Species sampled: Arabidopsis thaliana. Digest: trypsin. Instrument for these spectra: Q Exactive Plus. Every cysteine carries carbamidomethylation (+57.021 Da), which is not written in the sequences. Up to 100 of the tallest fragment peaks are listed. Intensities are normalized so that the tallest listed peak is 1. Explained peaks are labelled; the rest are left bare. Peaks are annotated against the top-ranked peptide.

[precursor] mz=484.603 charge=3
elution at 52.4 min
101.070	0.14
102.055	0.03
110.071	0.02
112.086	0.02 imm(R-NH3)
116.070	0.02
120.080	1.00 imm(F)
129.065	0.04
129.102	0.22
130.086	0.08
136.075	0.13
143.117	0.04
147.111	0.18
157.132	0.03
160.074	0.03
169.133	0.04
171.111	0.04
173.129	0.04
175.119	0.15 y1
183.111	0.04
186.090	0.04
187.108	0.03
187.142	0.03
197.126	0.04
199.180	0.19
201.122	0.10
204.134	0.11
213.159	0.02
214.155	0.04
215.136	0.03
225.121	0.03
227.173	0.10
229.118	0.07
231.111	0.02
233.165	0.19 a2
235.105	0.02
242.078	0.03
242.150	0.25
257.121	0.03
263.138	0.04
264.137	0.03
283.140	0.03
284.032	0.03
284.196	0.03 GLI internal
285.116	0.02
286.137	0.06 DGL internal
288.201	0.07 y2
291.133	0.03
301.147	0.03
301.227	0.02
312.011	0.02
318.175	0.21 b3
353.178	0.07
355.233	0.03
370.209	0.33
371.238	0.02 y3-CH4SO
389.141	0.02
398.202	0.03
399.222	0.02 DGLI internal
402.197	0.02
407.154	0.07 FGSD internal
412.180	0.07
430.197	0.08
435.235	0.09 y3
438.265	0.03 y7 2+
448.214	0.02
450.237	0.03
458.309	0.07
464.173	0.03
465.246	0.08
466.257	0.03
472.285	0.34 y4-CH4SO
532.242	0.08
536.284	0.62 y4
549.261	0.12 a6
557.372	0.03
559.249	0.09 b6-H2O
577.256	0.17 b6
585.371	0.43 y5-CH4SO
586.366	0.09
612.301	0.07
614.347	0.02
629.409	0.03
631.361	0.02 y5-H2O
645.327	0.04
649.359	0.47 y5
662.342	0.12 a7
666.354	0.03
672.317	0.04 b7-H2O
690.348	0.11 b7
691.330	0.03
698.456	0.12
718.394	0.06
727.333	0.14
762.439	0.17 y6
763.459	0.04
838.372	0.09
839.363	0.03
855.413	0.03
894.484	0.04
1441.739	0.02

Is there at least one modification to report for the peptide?
Yes. Modification entry: oxidation on M11.

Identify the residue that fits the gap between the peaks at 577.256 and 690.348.
With a residue mass of 113.084, leucine or isoleucine (L/I) matches the gap of 113.092.

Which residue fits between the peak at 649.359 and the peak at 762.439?
The distance between the peaks is 113.080, which fits the residue mass of leucine or isoleucine (L/I), 113.084.

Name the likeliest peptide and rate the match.
1. IFGSDGLIITM[Oxidation]LR	very strong, 99%